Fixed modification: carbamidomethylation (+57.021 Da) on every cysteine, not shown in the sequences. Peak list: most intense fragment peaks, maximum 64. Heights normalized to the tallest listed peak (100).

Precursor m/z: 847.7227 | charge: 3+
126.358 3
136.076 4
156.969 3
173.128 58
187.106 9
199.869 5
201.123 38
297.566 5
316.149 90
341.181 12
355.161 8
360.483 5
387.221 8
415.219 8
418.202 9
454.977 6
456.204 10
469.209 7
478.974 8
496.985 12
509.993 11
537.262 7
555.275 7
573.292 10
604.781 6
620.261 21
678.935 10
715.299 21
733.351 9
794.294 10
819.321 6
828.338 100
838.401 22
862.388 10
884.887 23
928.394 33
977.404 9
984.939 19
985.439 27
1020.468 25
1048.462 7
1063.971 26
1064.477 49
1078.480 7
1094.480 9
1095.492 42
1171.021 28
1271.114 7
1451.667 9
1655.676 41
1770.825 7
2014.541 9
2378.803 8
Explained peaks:
418.202	y3
620.261	y5
733.351	y6
862.388	y7
977.404	y8
1048.462	y9
715.299	y12++
1655.676	y14
828.338	y14++
884.887	y15++
928.394	y16++
984.939	y17++
1020.468	y18++
1063.971	y19++
1171.021	y21++
201.123	b2
316.149	b3
415.219	b4
573.292	b6
819.321	y14-H2O++
555.275	b6-H2O
173.128	a2
387.221	a4
187.106	internal VS
985.439	y17++ M+1
1064.477	y19++ M+1
Proposed peptides:
1) SLN(deam)VSAISIPEHDEADEISDENR, 99%
Molecular formula: C104H165N29O45; Theoretical neutral mass: 2540.1514 Da; Matched intensity: 73%; Protein's organism: Homo sapiens; Residues the ladder does not order: S1-L2, P10-E11, H12-E14, S19-D20, E21-R23

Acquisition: Sample origin: Homo sapiens. The fragments were produced by HCD.